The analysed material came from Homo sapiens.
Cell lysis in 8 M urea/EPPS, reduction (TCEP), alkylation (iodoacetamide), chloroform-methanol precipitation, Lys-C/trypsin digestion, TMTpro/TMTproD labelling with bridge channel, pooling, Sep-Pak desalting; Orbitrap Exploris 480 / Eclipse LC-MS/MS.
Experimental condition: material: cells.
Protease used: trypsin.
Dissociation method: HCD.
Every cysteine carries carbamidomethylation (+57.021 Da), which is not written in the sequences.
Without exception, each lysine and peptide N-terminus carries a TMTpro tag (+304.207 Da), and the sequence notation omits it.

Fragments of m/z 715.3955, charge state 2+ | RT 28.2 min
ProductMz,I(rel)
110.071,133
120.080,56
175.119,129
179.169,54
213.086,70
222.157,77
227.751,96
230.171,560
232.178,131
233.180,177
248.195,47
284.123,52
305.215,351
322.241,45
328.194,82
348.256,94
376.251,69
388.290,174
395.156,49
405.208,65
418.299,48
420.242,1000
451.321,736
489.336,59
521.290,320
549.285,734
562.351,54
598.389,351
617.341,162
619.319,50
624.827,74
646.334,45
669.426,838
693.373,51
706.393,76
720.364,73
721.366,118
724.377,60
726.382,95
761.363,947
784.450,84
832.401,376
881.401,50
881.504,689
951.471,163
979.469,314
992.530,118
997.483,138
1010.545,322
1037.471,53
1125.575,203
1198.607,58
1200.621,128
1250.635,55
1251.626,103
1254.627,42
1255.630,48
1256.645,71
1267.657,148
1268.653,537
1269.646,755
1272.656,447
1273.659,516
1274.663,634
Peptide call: DEPDAFK (confidence 0.99)
Share of listed intensity explained: 53%; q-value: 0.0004
Fragment annotation:
b1 420.242
b4 761.363
y3 669.426
y1 451.321
b2 549.285
y5 881.504
b5 832.401
cleaved tag 305.215
y2 598.389
y6 1010.545
a2 521.290
b6 979.469
a6 951.471
y6-H2O 992.530
y4 784.450
precursor-H2O++ 706.393
PD internal 213.086
imm F 120.080
PDA internal 284.123
b3 646.334